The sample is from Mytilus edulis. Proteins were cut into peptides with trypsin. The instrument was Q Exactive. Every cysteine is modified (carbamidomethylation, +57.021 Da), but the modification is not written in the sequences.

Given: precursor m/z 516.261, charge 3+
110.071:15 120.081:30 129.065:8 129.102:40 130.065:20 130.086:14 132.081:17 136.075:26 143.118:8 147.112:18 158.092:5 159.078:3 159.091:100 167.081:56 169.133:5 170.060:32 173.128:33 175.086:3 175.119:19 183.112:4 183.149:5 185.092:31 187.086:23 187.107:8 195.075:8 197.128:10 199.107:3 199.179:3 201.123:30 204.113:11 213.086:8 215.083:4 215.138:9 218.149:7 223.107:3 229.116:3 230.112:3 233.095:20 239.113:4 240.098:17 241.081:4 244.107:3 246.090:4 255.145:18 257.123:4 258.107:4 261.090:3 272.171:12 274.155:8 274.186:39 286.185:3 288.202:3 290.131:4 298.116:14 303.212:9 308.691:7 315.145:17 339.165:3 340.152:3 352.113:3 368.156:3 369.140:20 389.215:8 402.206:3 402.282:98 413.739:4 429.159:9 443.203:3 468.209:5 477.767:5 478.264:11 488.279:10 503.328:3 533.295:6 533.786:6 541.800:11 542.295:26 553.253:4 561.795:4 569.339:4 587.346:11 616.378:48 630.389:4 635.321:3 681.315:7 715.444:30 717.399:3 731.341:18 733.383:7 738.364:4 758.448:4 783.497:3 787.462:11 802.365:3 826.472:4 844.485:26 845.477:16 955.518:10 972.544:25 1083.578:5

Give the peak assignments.
immonium W = 159.09; y3+ = 402.28; y5+ = 616.38; y1-H2O+ = 129.10; y6+ = 715.44; y7+ = 844.49; y9-NH3++ = 542.30; y8+ = 972.54; a2+ = 233.10; y1+ = 147.11; y1-NH3+ = 130.09; y8-NH3++ = 478.26; y9-H2O++ = 541.80; y8-NH3+ = 955.52; b3-H2O+ = 429.16; y2+ = 303.21; y5++ = 308.69; y9-NH3+ = 1083.58; y8-H2O++ = 477.77; y7-H2O++ = 413.74; y7-H2O+ = 826.47; y2-NH3+ = 286.19; internal WQQ = 443.20; b2+ = 261.09

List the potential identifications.
EMWQQEVVDVRK, 99%